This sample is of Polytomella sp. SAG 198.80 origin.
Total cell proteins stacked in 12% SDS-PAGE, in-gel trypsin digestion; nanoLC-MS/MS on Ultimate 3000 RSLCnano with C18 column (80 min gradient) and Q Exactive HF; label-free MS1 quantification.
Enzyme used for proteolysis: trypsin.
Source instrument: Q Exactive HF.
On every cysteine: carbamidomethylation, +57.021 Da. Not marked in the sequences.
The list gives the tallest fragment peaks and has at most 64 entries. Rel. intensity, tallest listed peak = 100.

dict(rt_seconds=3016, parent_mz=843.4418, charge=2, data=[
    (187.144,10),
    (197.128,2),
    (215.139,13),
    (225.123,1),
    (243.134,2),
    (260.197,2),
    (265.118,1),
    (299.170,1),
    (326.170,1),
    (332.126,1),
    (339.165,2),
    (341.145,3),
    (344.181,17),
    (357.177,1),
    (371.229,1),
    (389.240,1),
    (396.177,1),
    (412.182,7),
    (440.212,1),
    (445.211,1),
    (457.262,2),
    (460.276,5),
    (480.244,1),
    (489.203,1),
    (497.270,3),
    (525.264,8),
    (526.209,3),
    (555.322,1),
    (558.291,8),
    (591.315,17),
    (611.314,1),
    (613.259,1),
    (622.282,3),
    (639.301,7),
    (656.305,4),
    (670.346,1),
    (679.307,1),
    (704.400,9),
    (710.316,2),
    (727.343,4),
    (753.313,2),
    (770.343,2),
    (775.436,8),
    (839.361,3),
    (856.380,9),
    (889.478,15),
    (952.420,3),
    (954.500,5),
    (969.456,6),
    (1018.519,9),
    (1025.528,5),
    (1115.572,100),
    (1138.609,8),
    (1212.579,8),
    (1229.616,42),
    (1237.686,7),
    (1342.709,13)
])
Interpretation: TLEINPENAIMAELK
ID confidence: 99%
Mods: none
Calculated mass: 1684.8706 Da
Mass error: -0.9 ppm
Cleavages seen: 12 of 14
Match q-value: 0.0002
Source protein: Histidine kinase/HSP90-like ATPase domain-containing protein (PPAR00522_LOCUS4329, A0A7S0YC02)
Position in protein: 602-616
Marked peaks: {"187.144": "a2", "197.128": "b2-H2O", "215.139": "b2", "225.123": "internal LE-H2O", "243.134": "internal LE", "260.197": "y2", "299.170": "internal NAI", "326.170": "b3-H2O", "332.126": "internal MAE", "339.165": "internal EIN-H2O", "341.145": "internal NPE", "344.181": "b3", "357.177": "internal EIN", "371.229": "y3-H2O", "389.240": "y3", "412.182": "internal PENA", "445.211": "internal IMAE", "457.262": "b4", "460.276": "y4", "525.264": "internal PENAI", "558.291": "y10²⁺", "591.315": "y5", "656.305": "internal PENAIM", "704.400": "y6", "775.436": "y7", "889.478": "y8", "1018.519": "y9", "1115.572": "y10", "1229.616": "y11", "1342.709": "y12"}